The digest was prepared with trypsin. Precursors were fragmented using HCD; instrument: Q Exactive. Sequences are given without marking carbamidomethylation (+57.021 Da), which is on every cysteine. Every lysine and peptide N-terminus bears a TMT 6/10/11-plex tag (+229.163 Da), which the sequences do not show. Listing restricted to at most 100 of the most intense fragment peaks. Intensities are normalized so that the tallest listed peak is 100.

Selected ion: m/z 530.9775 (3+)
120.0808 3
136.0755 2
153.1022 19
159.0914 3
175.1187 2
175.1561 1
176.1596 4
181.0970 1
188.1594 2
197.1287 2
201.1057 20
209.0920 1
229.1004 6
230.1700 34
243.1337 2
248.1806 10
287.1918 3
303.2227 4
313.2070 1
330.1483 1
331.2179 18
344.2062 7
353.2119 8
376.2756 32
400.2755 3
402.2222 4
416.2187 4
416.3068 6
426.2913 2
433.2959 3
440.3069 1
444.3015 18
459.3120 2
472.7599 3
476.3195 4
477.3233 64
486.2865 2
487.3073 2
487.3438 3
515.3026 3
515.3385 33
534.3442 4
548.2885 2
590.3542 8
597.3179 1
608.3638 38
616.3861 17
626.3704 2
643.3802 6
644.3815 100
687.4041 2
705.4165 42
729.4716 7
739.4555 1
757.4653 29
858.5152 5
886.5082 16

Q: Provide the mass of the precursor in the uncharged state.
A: 1589.911 Da, which is the difference m/z − 1.00728 multiplied by 3.

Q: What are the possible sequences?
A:
1. TIAELEPMTK | confident

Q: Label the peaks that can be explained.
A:
201.1057 → internal PM-CO
229.1004 → internal PM
230.1700 → tag ion
243.1337 → internal EL
303.2227 → a(1)+
330.1483 → internal PMT
331.2179 → b(1)+
344.2062 → y(4)-H2O++
353.2119 → y(4)++
376.2756 → y(1)+
416.3068 → a(2)+
426.2913 → b(2)-H2O+
444.3015 → b(2)+
459.3120 → y(2)-H2O+
477.3233 → y(2)+
487.3438 → a(3)+
515.3385 → b(3)+
590.3542 → y(3)-H2O+
608.3638 → y(3)+
616.3861 → a(4)+
626.3704 → b(4)-H2O+
644.3815 → b(4)+
687.4041 → y(4)-H2O+
705.4165 → y(4)+
729.4716 → a(5)+
739.4555 → b(5)-H2O+
757.4653 → b(5)+
858.5152 → a(6)+
886.5082 → b(6)+

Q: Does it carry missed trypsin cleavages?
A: The peptide contains none.

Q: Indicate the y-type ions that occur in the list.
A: y1, y2, y3 and y4.

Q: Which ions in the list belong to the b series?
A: b1, b2, b3, b4, b5 and b6.

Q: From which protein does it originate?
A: V-set and immunoglobulin domain-containing protein 1 (VSIG1, Q86XK7), residues 272 to 281.